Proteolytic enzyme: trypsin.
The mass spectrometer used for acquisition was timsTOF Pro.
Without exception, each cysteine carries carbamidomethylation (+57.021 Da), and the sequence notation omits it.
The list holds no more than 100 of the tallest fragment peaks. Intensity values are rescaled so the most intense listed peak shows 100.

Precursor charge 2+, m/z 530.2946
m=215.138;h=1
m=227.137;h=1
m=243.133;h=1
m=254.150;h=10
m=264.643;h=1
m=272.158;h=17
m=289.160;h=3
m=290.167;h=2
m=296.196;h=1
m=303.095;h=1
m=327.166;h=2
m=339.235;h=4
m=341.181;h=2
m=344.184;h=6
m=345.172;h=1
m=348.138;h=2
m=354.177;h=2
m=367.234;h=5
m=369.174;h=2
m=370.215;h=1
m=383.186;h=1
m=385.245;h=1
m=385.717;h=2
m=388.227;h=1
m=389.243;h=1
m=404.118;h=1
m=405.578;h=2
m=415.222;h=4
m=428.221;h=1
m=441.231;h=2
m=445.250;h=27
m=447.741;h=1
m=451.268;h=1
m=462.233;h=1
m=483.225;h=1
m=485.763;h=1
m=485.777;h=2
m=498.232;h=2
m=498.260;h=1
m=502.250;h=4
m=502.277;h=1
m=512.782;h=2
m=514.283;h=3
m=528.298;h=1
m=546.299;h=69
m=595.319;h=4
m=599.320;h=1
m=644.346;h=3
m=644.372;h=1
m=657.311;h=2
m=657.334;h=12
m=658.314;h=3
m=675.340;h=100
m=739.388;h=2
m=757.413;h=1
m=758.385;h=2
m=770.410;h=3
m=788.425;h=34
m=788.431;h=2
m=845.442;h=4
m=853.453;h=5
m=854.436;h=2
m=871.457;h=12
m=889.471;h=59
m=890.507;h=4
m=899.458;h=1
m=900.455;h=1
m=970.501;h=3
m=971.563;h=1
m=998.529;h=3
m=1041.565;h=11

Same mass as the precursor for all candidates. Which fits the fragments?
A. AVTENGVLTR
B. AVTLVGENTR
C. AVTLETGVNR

(C)
Match counts for b and y ions: 4 for A, 5 for B and 10 for C.

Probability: 0.99
Interpreted peaks: internal TL (215.138); internal LE (243.133); b3-H2O (254.150); y5-H2O^2 (264.643); b3 (272.158); y2 (289.160); b4-H2O (367.234); y3-H2O (370.215); b4 (385.245); y7-H2O^2 (385.717); y3 (388.227); y4-NH3 (428.221); y4 (445.250); y9-H2O^2 (485.763); b5 (514.283); y5-H2O (528.298); y5 (546.299); y6-H2O (657.334); y6-NH3 (658.314); y6 (675.340); y7-H2O (770.410); y7 (788.425); y8-H2O (871.457); y8 (889.471)